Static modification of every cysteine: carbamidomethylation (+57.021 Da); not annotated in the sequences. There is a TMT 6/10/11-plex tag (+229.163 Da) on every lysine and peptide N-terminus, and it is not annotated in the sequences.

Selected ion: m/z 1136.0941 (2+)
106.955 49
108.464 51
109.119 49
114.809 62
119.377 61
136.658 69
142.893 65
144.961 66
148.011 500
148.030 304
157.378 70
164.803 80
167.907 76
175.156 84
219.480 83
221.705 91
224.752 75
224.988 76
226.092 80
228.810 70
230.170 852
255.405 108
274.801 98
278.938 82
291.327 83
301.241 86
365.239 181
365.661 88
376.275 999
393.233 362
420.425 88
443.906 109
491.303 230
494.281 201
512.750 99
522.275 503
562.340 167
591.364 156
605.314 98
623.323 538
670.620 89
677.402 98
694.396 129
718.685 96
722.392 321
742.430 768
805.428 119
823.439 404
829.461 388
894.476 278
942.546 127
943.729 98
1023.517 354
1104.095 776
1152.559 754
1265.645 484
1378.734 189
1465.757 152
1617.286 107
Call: YETVTAQ[+0.9840]ELLSPM[+15.9949]ADK (prob. 70%) / YETVTAQ[+0.9840]ELLSP[+15.9949]MADK (prob. 25%)
The peaks do not settle the modification site.
Measured neutral mass: 2270.174 Da
Assigned peaks for the leading candidate:
  376.28 y1
  491.30 y2
  562.34 y3
  393.23 b1
  522.28 b2
  623.32 b3
  722.39 b4
  823.44 b5
  894.48 b6
  1023.52 b7
  1152.56 b8
  1265.65 b9
  1378.73 b10
  1465.76 b11
  742.43 y5-CH4SO
  829.46 y6-CH4SO
  942.55 y7-CH4SO
  605.31 b3-H2O
  805.43 b5-H2O
  365.24 a1
  494.28 a2
  694.40 a4
  1104.10 p-CH4SO++
  230.17 intact tag

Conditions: The protease here was trypsin. Spectra were acquired on Orbitrap Fusion Lumos.